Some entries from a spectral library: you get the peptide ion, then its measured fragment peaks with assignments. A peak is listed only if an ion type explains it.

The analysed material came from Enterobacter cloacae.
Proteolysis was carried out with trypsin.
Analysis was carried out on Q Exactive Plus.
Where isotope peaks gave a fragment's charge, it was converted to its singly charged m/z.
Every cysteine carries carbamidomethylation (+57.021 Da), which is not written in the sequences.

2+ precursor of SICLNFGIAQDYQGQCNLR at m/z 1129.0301
173.129,34 <a2>
175.119,79 <y1>
201.125,48 <b2>
246.128,45 <int(IC-CO)>
262.120,25 <int(NF)>
274.122,79 <int(IC)>
319.141,30 <int(NFG)>
343.144,22 <b3-H2O>
361.155,236 <b3>
388.164,169 <int(CLN)>
402.249,29 <y3>
432.227,30 <int(LNFG)>
456.226,24 <b4-H2O>
474.241,29 <b4>
535.238,29 <int(CLNF)>
562.279,75 <y4>
571.256,64 <b5-NH3>
588.284,22 <b5>
690.331,62 <y5>
717.342,23 <b6-H2O>
718.333,26 <b6-NH3>
730.341,28 <y6-NH3>
735.352,46 <b6>
747.358,273 <y6>
875.416,129 <y7>
888.435,23 <b8-NH3>
905.465,25 <b8>
1038.481,331 <y8>
1153.507,242 <y9>
1264.534,64 <y10-NH3>
1281.566,267 <y10>
1335.589,30 <y11-NH3>
1352.604,999 <y11>
1465.700,122 <y12>
1522.708,710 <y13>
1669.778,382 <y14>
1766.799,24 <y15-NH3>
1783.816,106 <y15>
1896.891,45 <y16>
Probability: 99%

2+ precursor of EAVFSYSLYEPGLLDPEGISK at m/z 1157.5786
183.077,19 <b2-H2O>
201.088,95 <b2>
227.103,17 <int(EP)>
234.145,61 <y2>
235.109,20 <int(FS)>
282.147,26 <b3-H2O>
284.126,24 <int(EPG)>
293.114,20 <int(YE)>
300.156,114 <b3>
397.211,25 <int(EPGL)>
404.253,67 <y4>
429.214,24 <b4-H2O>
484.242,22 <int(PEGIS)>
496.279,119 <int(PGLLD)>
516.244,47 <b5-H2O>
534.259,40 <b5>
612.341,35 <y6-H2O>
630.348,999 <y6>
679.314,28 <b6-H2O>
727.359,25 <y7-H2O>
745.375,142 <y7>
766.350,36 <b7-H2O>
858.459,69 <y8>
879.435,29 <b8-H2O>
1028.571,63 <y10>
1060.509,19 <b9>
1107.607,21 <y11-H2O>
1108.595,18 <y11-NH3>
1125.618,934 <y11>
1236.651,109 <y12-H2O>
1254.662,177 <y12>
1417.725,329 <y13>
1530.809,93 <y14>
1617.840,186 <y15>
1780.903,51 <y16>
Probability: 99%